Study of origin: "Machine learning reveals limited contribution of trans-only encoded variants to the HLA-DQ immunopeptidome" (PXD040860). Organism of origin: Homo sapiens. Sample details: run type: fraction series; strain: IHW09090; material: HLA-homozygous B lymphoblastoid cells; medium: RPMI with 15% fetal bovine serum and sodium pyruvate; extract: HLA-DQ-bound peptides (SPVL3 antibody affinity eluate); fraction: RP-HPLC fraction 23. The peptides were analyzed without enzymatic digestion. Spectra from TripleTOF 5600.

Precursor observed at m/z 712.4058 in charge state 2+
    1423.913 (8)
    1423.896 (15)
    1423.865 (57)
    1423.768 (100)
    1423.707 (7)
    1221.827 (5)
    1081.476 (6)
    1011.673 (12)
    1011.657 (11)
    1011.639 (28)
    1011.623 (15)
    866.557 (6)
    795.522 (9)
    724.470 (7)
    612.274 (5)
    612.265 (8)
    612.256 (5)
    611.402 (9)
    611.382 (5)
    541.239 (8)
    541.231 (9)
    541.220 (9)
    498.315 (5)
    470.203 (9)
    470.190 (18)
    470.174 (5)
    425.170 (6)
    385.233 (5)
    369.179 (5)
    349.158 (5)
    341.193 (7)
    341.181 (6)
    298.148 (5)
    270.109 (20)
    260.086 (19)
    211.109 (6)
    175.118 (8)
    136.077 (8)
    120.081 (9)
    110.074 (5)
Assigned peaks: {"175.118": "y1", "1011.639": "y10", "211.109": "b2", "470.190": "b5", "541.220": "b6", "612.265": "b7", "385.233": "y3-NH3", "498.315": "y4-NH3", "611.402": "y5-NH3", "724.470": "y6-NH3", "795.522": "y7-NH3", "866.557": "y8-NH3", "260.086": "internal SDG"}
Top hit: (pyro)-QVSDGAAAILLARR
Certainty: 0.90
Also possible: none
Modified residues: cyclisation to pyroglutamate on the N-terminus; Elemental formula: C61H106N20O19; Theoretical neutral mass: 1422.7943 Da; Mass error: +1.9 ppm; Cleavages seen: 6 of 13; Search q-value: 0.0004; Protein: 3-ketoacyl-CoA thiolase, peroxisomal (ACAA1, P09110); Order taken from the database: Q1-V2, S3-D4, A8-R13